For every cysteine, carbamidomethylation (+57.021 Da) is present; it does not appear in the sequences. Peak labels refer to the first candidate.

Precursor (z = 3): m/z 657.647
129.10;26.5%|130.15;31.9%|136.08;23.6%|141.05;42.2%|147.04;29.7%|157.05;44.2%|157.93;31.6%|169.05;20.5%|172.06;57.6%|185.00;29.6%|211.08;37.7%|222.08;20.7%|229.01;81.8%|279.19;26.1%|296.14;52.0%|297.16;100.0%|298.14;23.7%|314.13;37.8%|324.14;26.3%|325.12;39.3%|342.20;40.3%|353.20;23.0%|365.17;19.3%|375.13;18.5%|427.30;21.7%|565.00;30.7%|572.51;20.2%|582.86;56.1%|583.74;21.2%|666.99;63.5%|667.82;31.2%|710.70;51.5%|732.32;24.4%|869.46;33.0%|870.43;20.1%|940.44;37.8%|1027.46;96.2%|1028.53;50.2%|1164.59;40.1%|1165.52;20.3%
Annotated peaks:
immonium Y	136.08
y1-H2O+	157.05
b2+	172.06
b3-H2O+	211.08
b3+	229.01
b4-H2O+	324.14
b4+	342.20
a5+	427.30
y9++	582.86
y11++	666.99
y12++	710.70
y5+	732.32
y6+	869.46
y6+ M+1	870.43
y7+	940.44
y8+	1027.46
y8+ M+1	1028.53
y9+	1164.59
y9+ M+1	1165.52
Likeliest peptide: GNGLIPSPAHSAHCSFYR
ID confidence: 99%
Intensity explained: 55% | Backbone bonds with an ion: 10 of 17 | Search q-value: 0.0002 | Protein's organism: Rattus norvegicus | Order not fixed by the main ion series: G1-N2, I5-P6, P8-A9, C14-R18

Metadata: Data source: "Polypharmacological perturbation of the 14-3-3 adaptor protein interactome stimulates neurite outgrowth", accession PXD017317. Sample from Rattus norvegicus. Experimental condition: material: cortical neuron lysate; time: 7 days in vitro; extract: GST-14-3-3 epsilon pull-down. Protease for the digest: trypsin. Spectrometer: Orbitrap Fusion. MS2 resolution: low (0.5 m/z tolerance).